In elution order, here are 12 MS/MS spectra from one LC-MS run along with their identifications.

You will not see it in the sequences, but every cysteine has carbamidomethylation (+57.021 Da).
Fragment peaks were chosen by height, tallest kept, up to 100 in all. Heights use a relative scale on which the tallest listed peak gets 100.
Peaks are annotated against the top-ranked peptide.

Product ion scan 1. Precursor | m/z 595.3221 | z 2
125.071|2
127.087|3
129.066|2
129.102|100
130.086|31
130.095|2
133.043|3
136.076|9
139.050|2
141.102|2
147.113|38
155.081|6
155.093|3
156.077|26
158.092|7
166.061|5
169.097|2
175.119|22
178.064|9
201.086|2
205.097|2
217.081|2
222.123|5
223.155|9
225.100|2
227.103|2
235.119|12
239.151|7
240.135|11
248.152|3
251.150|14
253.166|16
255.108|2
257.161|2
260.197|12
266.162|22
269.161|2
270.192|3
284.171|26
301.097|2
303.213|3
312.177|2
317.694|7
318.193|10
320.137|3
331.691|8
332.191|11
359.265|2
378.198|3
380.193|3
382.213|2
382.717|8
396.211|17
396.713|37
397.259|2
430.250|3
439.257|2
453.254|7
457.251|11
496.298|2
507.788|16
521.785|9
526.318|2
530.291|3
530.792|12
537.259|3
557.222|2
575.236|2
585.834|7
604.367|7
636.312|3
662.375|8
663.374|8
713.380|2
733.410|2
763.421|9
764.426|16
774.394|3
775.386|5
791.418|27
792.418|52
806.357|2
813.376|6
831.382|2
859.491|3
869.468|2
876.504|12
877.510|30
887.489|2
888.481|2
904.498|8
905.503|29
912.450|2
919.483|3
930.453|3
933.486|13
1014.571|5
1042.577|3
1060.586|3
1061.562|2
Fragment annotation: y1 +K (147.113), y2 +L (260.197), y3 +V (359.265), y6 +SGT (604.367), y7 +E (733.410), y9 +AE (933.486), b2 +KQ (257.161), b8 (831.382), b9 +V (930.453), y1-H2O (129.102), y1-NH3 (130.086), b2-H2O (239.151), b2-NH3 (240.135), b8-H2O (813.376), b9-H2O (912.450)
Possible peptides:
1) KQAEESGTVLK, probability 99%
Precursor mass error: -4.5 ppm
From protein: Adenylate/guanylate cyclase catalytic domain protein (TDE_0411, Q73QN2)
Observed mass: 1188.630 Da

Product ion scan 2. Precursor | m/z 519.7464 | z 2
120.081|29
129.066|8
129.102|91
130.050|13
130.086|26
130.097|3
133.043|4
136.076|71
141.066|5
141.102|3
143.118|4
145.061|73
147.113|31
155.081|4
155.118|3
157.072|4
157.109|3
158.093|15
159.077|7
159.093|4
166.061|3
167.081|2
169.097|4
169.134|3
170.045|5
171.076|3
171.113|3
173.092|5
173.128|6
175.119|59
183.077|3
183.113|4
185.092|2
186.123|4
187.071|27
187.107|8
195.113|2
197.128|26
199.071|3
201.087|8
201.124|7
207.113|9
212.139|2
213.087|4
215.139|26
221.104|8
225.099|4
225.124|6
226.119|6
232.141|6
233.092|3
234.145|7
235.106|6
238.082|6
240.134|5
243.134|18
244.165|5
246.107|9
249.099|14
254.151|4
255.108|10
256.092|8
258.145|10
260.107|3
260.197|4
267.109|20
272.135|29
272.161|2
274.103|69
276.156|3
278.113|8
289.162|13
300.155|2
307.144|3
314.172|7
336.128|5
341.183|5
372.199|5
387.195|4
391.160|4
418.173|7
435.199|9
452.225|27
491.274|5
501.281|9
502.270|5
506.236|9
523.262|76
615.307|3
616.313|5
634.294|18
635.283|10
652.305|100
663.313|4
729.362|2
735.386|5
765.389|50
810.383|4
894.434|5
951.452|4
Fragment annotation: y1 +R (175.119), y2 +N (289.162), y3 +Y (452.225), y4 +A (523.262), y5 +E (652.305), y6 +I (765.389), y7 +E (894.434), y8 +G (951.452), b2 +SG (145.061), b3 +E (274.103), y1-H2O (157.109), y1-NH3 (158.093), y2-NH3 (272.135), y3-NH3 (435.199), y4-NH3 (506.236), y5-H2O (634.294), y5-NH3 (635.283), b3-H2O (256.092), a3 (246.107), internal GE-CO (159.077), internal EA-CO (173.092), internal EA-H2O (183.077), internal GE (187.071), internal EA (201.087), internal AY-CO (207.113), internal EI-CO (215.139), internal EI-H2O (225.124), internal AY (235.106), internal EI (243.134), internal YN (278.113), internal GEI (300.155), internal IEA (314.172), immonium Y (136.076)
Possible peptides:
1) SGEIEAYNR, probability 99%
Precursor mass error: +0.4 ppm
From protein: Anaerobic ribonucleoside-triphosphate reductase (nrdD, Q73N25)
Observed mass: 1037.478 Da

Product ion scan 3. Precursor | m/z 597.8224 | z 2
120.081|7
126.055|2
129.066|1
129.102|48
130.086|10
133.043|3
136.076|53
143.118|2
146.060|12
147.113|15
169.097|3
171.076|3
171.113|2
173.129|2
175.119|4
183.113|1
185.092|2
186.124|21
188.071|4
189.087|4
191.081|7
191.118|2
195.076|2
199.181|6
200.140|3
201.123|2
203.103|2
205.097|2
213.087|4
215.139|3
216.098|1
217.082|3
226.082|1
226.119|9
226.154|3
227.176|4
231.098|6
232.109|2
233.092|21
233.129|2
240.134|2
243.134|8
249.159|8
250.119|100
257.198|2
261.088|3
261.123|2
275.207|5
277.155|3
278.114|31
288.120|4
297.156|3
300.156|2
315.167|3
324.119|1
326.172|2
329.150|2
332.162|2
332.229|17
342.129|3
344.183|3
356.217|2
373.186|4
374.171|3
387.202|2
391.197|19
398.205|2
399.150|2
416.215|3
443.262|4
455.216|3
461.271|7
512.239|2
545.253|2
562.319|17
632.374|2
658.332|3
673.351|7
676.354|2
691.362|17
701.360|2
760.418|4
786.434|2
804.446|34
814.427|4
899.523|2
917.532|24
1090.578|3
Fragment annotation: y1 +K (147.113), y2 +K (275.207), y3 +G (332.229), y4 +E (461.271), y5 +T (562.319), y6 +E (691.362), y7 +I (804.446), y8 +I (917.532), b2 +NY (278.114), b3 +I (391.197), y1-H2O (129.102), y1-NH3 (130.086), y2-H2O (257.198), y4-H2O (443.262), y6-H2O (673.351), y7-H2O (786.434), y8-H2O (899.523), b2-NH3 (261.088), b3-H2O (373.186), b3-NH3 (374.171), a2 (250.119), internal GK (186.124), internal II-CO (199.181), internal ET-CO (203.103), internal ET-H2O (213.087), internal IE-CO (215.139), internal II (227.176), internal ET (231.098), internal IE (243.134), internal YI-CO (249.159), internal YI (277.155), internal TEG (288.120), internal EGK-H2O (297.156), internal EGK (315.167), internal IET-H2O (326.172), internal IET (344.183), internal IIE (356.217), internal TEGK (416.215), immonium Y (136.076)
Possible peptides:
1) NYIIETEGKK, probability 99%
Precursor mass error: +0.9 ppm
From protein: IPT/TIG domain-containing protein (TDE_1984, Q73L81)
Observed mass: 1193.630 Da

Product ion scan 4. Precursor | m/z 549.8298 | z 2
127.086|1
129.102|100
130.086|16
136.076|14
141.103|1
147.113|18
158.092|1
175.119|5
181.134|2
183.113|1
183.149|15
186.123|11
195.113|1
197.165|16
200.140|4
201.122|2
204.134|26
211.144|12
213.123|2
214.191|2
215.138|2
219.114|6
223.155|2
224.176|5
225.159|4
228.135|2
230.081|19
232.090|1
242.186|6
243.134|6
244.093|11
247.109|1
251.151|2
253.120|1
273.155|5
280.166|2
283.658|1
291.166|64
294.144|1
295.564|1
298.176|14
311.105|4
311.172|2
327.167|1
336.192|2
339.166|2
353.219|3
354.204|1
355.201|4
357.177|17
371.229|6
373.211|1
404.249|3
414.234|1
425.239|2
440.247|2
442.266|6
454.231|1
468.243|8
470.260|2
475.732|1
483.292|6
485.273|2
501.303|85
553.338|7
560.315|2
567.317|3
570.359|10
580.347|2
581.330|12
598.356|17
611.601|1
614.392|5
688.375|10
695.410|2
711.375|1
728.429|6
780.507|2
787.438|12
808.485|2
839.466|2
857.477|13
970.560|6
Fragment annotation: y1 +K (147.113), y2 +G (204.134), y3 +S (291.166), y4 +I (404.249), y5 +P (501.303), y5++ (251.151), y6 +I (614.392), y7 +N (728.429), y8 +E (857.477), y9 +L (970.560), b2 +KL (242.186), b3 +E (371.229), b4 +N (485.273), b5 +I (598.356), b6 +P (695.410), b7 +I (808.485), y1-H2O (129.102), y1-NH3 (130.086), y2-H2O (186.123), y3-H2O (273.155), y5-H2O (483.292), y8-H2O (839.466), b2-H2O (224.176), b2-NH3 (225.159), b3-H2O (353.219), b3-NH3 (354.204), b4-NH3 (468.243), b5-H2O (580.347), b5-NH3 (581.330), a2 (214.191), a5 (570.359), internal IS-H2O (183.113), internal IP-CO (183.149), internal NI-CO (200.140), internal IS (201.122), internal IP (211.144), internal LE-CO (215.138), internal NI (228.135), internal LE (243.134), internal EN (244.093), internal PIS-H2O (280.166), internal PIS (298.176), internal LEN-H2O (339.166), internal PISG (355.201), internal LEN (357.177), internal ENIP (454.231), internal LENI (470.260)
Possible peptides:
1) KLENIPISGK, probability 99%
Precursor mass error: +0.5 ppm
From protein: (R)-2-hydroxyglutaryl-CoA dehydratase, beta subunit, putative (TDE_0389, Q73QQ4)
Observed mass: 1097.645 Da

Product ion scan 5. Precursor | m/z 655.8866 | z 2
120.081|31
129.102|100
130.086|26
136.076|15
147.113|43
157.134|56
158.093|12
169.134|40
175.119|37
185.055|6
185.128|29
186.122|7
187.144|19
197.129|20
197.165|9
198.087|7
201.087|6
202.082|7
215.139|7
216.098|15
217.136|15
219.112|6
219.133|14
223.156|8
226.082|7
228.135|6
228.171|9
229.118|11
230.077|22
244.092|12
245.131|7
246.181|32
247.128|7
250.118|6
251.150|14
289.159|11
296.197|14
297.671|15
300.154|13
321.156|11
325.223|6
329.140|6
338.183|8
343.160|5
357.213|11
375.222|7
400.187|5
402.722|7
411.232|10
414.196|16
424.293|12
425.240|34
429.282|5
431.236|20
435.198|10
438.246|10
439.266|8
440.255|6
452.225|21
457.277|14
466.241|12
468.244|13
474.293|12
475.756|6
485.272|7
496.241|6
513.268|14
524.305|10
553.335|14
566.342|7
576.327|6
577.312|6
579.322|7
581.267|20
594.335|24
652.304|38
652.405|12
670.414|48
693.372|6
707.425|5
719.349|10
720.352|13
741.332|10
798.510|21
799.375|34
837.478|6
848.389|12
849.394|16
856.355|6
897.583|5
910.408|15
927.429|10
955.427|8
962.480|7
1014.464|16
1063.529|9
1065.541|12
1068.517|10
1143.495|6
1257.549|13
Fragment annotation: y1 +K (147.113), y2 +V (246.181), y3 +E (375.222), y4 +V (474.293), y6 +PV (670.414), y7 +K (798.510), y8 +V (897.583), b2 +AL (185.128), b3 +D (300.154), b4 +N (414.196), b5 +V (513.268), b8 +KPV (837.478), y1-H2O (129.102), y1-NH3 (130.086), y2-H2O (228.171), y3-H2O (357.213), y6-H2O (652.405), b5-NH3 (496.241), a2 (157.134), a5 (485.272), internal PVV (296.197), internal VKP (325.223), internal LDN (343.160), internal VKPV (424.293), internal PVVE (425.240), internal NVKP (439.266), internal PVVEV (524.305)
Possible peptides:
1) ALDNVKPVVEVK, probability 99%
Precursor mass error: -1.5 ppm
From protein: Small ribosomal subunit protein uS7 (rpsG, Q73NV4)
Observed mass: 1309.759 Da
Another precursor seems to contribute: KGGTLHLNESQFAENYR/3 at m/z 655.33, with y1 (175.119), b2 (186.122), y2 (338.183), y3 (452.225), b5 (457.277), y4 (581.267), b6 (594.335), y5 (652.304), b7 (707.425), y6 (799.375), y7 (927.429), y8 (1014.464), y10 (1257.549)

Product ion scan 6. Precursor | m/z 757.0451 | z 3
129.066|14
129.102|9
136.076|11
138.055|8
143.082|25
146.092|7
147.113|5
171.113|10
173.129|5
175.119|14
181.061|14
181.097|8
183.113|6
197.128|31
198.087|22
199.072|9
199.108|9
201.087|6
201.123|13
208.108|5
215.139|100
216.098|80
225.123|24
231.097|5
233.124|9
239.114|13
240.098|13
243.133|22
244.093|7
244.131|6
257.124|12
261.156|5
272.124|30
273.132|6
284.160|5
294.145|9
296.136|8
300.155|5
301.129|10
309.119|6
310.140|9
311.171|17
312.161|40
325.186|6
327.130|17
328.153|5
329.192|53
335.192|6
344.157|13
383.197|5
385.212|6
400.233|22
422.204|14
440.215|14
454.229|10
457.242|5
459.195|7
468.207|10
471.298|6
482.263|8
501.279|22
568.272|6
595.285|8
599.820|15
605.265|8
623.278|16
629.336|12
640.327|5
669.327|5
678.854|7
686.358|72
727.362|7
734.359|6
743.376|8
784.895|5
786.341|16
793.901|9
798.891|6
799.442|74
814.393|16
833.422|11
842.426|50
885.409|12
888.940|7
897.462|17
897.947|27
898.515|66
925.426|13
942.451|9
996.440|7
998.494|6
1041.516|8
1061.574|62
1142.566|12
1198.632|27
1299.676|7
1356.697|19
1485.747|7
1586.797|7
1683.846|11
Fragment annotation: y1 +R (175.119), y3 +PG (329.192), y4 +A (400.233), y5 +T (501.279), y6 +Q (629.336), y7 +G (686.358), y8 +L (799.442), y9 +V (898.515), y10 +Y (1061.574), y11 +H (1198.632), y11++ (599.820), y12 +T (1299.676), y13 +G (1356.697), y13++ (678.854), y14 +E (1485.747), y14++ (743.376), y15 +T (1586.797), y15++ (793.901), y16 +P (1683.846), y16++ (842.426), b2 +EL (243.133), y7-NH3 (669.327), y15-H2O++ (784.895), y16-H2O++ (833.422), y17-NH3++ (897.947), b2-H2O (225.123), b4-H2O (440.215), b5-H2O (568.272), a2 (215.139), internal LG (171.113), internal LS-CO (173.129), internal PT-H2O (181.097), internal LS-H2O (183.113), internal SQ-H2O (198.087), internal PT (199.108), internal LS (201.123), internal SQ (216.098), internal TE (231.097), internal TH (239.114), internal QQ (257.124), internal HY-CO (273.132), internal GTH (296.136), internal HY (301.129), internal PTE-H2O (310.140), internal PTE (328.153), internal SQQ (344.157), internal LSQQ (457.242), internal GTHY (459.195), internal PTEGTH (623.278), immonium Y (136.076)
Possible peptides:
1) ELSQQPTEGTHYVLGQTAPGR, probability 99%
Precursor mass error: -0.0 ppm
From protein: Lipoprotein, putative (TDE_1246, Q73NA9)
Observed mass: 2268.113 Da

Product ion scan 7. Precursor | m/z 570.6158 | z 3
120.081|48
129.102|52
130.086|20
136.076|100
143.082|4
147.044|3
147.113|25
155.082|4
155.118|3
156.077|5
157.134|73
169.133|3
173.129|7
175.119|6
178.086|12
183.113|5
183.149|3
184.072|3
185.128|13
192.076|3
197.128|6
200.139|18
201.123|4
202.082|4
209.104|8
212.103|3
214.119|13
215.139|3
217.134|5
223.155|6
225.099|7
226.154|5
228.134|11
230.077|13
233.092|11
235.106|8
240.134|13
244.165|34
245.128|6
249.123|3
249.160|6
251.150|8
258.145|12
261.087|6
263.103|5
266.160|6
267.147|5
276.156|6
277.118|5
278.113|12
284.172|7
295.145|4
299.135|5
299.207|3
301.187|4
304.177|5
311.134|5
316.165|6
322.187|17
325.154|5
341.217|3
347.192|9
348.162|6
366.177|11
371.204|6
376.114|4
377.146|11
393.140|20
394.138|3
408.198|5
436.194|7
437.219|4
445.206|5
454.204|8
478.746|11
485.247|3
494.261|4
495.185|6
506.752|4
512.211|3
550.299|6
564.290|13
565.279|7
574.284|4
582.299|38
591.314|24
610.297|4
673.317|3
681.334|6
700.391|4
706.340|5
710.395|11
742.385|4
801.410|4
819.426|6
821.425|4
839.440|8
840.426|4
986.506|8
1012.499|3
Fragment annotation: y1 +K (147.113), y2 +H (284.172), y3 +S (371.204), y4 +N (485.247), y5 +P (582.299), y6 +K (710.395), y7 +E (839.440), y8 +F (986.506), b2 +AL (185.128), y1-H2O (129.102), y1-NH3 (130.086), y2-H2O (266.160), y2-NH3 (267.147), y5-H2O (564.290), y7-H2O (821.425), y11-NH3++ (673.317), b4-NH3 (445.206), a2 (157.134), internal NS-H2O (184.072), internal NS (202.082), internal PN (212.103), internal SH (225.099), internal KP (226.154), internal ND (230.077), internal DF-CO (235.106), internal EK-H2O (240.134), internal FE-CO (249.123), internal EK (258.145), internal DF (263.103), internal FE (277.118), internal YN (278.113), internal FF (295.145), internal PNS (299.135), internal NDF (377.146), internal YND (393.140), internal PNSH (436.194), immonium F (120.081), immonium Y (136.076)
Possible peptides:
1) ALYNDFFEKPNSHK, probability 99%
Precursor mass error: +2.7 ppm
From protein: Fe-hydrogenase (TDE_1593, Q73MB6)
Observed mass: 1708.826 Da

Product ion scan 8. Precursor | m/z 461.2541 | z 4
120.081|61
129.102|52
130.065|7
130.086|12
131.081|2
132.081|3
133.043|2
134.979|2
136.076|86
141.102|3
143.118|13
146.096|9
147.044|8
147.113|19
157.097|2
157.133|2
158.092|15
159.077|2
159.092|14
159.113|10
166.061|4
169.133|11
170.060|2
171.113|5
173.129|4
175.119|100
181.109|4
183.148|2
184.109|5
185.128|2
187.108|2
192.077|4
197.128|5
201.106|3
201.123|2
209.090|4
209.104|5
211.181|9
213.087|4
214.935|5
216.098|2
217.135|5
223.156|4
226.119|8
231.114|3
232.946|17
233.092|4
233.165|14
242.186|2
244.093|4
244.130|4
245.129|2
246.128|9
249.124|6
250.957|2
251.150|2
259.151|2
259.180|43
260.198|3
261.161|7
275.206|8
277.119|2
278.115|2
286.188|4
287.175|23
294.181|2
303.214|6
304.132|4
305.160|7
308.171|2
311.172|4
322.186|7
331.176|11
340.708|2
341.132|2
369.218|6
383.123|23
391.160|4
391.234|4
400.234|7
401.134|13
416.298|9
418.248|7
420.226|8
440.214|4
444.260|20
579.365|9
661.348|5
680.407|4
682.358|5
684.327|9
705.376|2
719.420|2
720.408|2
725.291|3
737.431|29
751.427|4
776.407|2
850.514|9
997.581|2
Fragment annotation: y1 +R (175.119), y2 +K (303.214), y3 +I (416.298), y4 +Y (579.365), y5 +T (680.407), y5++ (340.708), y6 +G (737.431), y6++ (369.218), y7 +I (850.514), y8 +F (997.581), b2 +YN (278.115), y1-NH3 (158.092), y2-NH3 (286.188), y6-H2O (719.420), y6-NH3 (720.408), internal PVN (311.172), internal NEF (391.160), internal PVNE (440.214), immonium F (120.081), immonium Y (136.076)
Possible peptides:
1) YNKPVNEFIGTYIKR, probability 99%
Precursor mass error: +2.0 ppm
From protein: Oligopeptide/dipeptide ABC transporter, permease protein (TDE_1070, F7ITG6)
Observed mass: 1840.987 Da

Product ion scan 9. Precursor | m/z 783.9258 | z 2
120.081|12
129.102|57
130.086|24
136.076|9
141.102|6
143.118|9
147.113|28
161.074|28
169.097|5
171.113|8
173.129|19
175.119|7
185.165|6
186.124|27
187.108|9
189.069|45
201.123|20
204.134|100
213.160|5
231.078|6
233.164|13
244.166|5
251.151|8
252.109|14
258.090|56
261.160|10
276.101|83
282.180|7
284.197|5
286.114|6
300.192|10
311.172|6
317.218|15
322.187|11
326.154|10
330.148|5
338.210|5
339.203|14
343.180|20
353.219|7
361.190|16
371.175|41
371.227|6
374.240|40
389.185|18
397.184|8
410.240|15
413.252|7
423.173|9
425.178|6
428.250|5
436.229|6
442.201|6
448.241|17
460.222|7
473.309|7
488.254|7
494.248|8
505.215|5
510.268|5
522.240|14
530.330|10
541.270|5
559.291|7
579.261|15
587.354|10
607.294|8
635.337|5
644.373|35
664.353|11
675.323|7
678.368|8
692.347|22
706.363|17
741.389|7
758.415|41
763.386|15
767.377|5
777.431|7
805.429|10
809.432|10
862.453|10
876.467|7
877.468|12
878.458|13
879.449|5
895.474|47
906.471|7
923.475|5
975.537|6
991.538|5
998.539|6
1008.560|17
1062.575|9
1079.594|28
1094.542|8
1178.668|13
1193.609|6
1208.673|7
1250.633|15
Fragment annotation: y1 +K (147.113), y2 +G (204.134), y3 +I (317.218), y4 +G (374.240), y5 +V (473.309), y6 +G (530.330), y7 +G (587.354), y8 +G (644.373), y9 +N (758.415), y10 +H (895.474), y10++ (448.241), y11 +L (1008.560), y12 +A (1079.594), y13 +V (1178.668), b2 +GM (189.069), b3 +S (276.101), b4 +L (389.185), b5 +V (488.254), b6 +A (559.291), b8 +LH (809.432), b9 +N (923.475), b12 +GGG (1094.542), b13 +V (1193.609), b14 +G (1250.633), y1-H2O (129.102), y1-NH3 (130.086), y2-H2O (186.124), y2-NH3 (187.108), y3-NH3 (300.192), y9-NH3 (741.389), y11-NH3 (991.538), y12-NH3 (1062.575), b3-H2O (258.090), b4-H2O (371.175), a2 (161.074), a4 (361.190), internal VA-CO (143.118), internal VA (171.113), internal SL-CO (173.129), internal LV-CO (185.165), internal SL (201.123), internal LV (213.160), internal LH (251.151), internal HN (252.109), internal LVA (284.197), internal NGGG (286.114), internal ALH (322.187), internal SLVA (371.227), internal ALHN (436.229)
Possible peptides:
1) GMSLVALHNGGGVGIGK, probability 99%
Precursor mass error: +1.4 ppm
From protein: Urocanate hydratase (hutU, Q73JG9)
Observed mass: 1565.837 Da

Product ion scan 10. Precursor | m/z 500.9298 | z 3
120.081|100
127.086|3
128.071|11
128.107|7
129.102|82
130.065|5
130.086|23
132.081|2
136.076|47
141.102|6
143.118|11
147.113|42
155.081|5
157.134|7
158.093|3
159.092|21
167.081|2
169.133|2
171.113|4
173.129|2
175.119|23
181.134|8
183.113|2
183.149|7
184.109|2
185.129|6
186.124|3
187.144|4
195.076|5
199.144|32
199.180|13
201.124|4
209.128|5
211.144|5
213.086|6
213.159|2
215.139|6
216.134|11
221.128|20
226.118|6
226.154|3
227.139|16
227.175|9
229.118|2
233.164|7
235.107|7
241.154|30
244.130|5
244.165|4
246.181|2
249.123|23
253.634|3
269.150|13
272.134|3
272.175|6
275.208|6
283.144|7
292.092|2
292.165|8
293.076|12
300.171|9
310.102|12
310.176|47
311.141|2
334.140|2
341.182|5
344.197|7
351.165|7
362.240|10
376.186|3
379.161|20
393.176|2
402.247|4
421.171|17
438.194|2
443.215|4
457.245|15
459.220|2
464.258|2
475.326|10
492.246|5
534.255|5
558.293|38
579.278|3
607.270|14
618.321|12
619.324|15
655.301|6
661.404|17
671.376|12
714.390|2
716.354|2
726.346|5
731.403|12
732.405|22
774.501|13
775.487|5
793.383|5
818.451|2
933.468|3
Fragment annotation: y1 +K (147.113), y2 +Y (310.176), y3 +F (457.245), y4 +T (558.293), y5 +I (671.376), y6 +F (818.451), y7 +D (933.468), y1-H2O (129.102), y1-NH3 (130.086), y2-H2O (292.165), b2-NH3 (195.076), b3-NH3 (310.102), b4-NH3 (438.194), a2 (184.109), internal PDK (341.182), internal IDF (376.186), immonium F (120.081), immonium Y (136.076)
Possible peptides:
1) NPDKIDFITFYK, probability 99%
Precursor mass error: +1.0 ppm
From protein: Hydrolase, haloacid dehalogenase-like family (TDE_1878, Q73LI4)
Observed mass: 1499.768 Da

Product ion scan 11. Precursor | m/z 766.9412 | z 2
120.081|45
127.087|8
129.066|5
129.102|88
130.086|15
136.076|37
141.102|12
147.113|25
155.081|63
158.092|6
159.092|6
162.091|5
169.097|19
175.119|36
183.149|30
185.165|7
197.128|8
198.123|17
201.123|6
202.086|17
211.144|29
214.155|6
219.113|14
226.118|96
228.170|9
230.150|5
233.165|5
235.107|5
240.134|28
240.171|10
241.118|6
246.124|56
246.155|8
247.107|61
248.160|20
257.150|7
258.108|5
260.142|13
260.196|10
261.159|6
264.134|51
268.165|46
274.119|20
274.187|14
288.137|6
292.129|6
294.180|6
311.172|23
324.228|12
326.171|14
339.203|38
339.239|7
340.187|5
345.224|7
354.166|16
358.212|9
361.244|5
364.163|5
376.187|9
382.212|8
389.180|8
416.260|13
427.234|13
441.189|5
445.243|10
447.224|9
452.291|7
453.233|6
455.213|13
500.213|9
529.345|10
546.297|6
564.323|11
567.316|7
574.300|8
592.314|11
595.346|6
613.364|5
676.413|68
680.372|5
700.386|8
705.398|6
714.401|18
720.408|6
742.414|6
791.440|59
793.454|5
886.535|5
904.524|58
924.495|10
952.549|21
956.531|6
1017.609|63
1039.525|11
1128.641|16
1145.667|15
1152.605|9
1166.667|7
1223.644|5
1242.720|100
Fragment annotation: y1 +K (147.113), y2 +T (248.160), y3 +I (361.244), y5 +SF (595.346), y6 +F (742.414), y8 +PL (952.549), b3 +(-17.03)-QEI (354.166), b4 +V (453.233), y1-H2O (129.102), y1-NH3 (130.086), y2-H2O (230.150), a3 (326.171), immonium F (120.081)
Possible peptides:
1) (-17.03)-QEIVKPLFSFITK, probability 90%
Precursor mass error: +1.8 ppm
From protein: Uncharacterized protein (TDE_1128, Q73NM4)
Observed mass: 1531.868 Da

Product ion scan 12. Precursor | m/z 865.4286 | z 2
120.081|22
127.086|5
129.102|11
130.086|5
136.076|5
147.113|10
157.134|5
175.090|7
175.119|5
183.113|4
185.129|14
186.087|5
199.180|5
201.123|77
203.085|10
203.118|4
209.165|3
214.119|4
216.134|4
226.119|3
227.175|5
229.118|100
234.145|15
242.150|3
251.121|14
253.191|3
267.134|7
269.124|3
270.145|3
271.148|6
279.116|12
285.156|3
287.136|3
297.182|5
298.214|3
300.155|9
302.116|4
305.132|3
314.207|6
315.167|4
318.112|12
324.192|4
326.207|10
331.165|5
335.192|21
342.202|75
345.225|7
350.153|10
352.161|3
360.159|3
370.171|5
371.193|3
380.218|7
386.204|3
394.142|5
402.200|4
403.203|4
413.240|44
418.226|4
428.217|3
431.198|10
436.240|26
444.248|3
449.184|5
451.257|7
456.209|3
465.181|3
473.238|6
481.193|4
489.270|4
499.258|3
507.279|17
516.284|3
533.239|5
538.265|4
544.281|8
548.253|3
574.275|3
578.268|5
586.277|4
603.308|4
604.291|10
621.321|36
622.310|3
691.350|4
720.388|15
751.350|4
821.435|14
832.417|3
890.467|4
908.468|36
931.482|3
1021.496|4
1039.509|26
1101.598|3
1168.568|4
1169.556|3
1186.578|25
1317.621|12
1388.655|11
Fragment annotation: y1 +K (147.113), y2 +S (234.145), y3 +T (335.192), y4 +T (436.240), y5 +A (507.279), y6 +N (621.321), y7 +V (720.388), y8 +T (821.435), y9 +S (908.468), y10 +M (1039.509), y11 +F (1186.578), y12 +M (1317.621), y13 +A (1388.655), b2 +DL (229.118), b3 +I (342.202), b4 +A (413.240), b5 +M (544.281), b6 +F (691.350), y1-H2O (129.102), y1-NH3 (130.086), y2-H2O (216.134), y4-H2O (418.226), y5-H2O (489.270), y6-H2O (603.308), y6-NH3 (604.291), y9-H2O (890.467), y10-H2O (1021.496), y11-H2O (1168.568), y11-NH3 (1169.556), b3-H2O (324.192), a2 (201.123), a3 (314.207), a5 (516.284), internal IA-CO (157.134), internal AM-CO (175.090), internal IA (185.129), internal NA (186.087), internal LI-CO (199.180), internal AM (203.085), internal VN (214.119), internal LI (227.175), internal MF-CO (251.121), internal NAT-H2O (269.124), internal MF (279.116), internal VNA (285.156), internal NAT (287.136), internal LIA (298.214), internal TVN (315.167), internal AMF (350.153), internal TVNA (386.204), internal STVN (402.200), internal AMFM (481.193), immonium F (120.081)
Possible peptides:
1) DLIAMFMSTVNATTSK, probability 99%
Precursor mass error: +0.0 ppm
From protein: Large ribosomal subunit protein uL10 (rplJ, Q73JJ5)
Observed mass: 1728.843 Da

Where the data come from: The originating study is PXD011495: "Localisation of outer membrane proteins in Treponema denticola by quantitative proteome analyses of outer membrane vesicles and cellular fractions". The material is from Treponema denticola ATCC 35405. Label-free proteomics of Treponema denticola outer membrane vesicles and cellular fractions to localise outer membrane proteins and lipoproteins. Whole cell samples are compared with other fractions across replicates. Experimental condition: strain: ATCC 35405. enzyme=trypsin. Acquisition instrument: Q Exactive.